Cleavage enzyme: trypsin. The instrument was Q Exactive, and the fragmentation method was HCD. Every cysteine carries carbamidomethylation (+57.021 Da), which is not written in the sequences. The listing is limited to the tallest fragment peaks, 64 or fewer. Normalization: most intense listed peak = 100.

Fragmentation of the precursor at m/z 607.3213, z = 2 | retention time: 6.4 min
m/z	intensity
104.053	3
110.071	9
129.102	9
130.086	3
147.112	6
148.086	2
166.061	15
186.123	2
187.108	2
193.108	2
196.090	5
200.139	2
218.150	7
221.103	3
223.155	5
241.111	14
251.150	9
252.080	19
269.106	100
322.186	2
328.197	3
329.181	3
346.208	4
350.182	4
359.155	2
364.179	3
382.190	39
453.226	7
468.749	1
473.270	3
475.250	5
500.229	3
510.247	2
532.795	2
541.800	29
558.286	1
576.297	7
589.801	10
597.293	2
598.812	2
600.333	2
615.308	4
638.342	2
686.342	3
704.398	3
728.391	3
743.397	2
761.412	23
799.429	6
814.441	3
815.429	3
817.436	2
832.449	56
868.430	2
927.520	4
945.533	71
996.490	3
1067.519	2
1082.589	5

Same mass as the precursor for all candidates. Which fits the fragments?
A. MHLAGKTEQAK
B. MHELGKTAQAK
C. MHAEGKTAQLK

The answer is A, MHLAGKTEQAK.

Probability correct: 0.99
Peak identities:
104.053 immonium M
110.071 immonium H
129.102 y1-H2O+
130.086 y1-NH3+
147.112 y1+
186.123 int GK
200.139 y2-H2O+
218.150 y2+
223.155 int HL-CO
241.111 a2+
251.150 int HL
269.106 b2+
322.186 int HLA
328.197 y3-H2O+
329.181 y3-NH3+
346.208 y3+
359.155 int TEQ
364.179 b3-H2O+
382.190 b3+
453.226 b4+
473.270 y9++
475.250 y4+
510.247 b5+
532.795 y10-H2O++
541.800 y10++
558.286 y5-H2O+
576.297 y5+
598.812 precursor-NH3++
638.342 b6+
704.398 y6+
743.397 y7-H2O+
761.412 y7+
814.441 y8-H2O+
815.429 y8-NH3+
832.449 y8+
868.430 b8+
927.520 y9-H2O+
945.533 y9+
996.490 b9+
1067.519 b10+
1082.589 y10+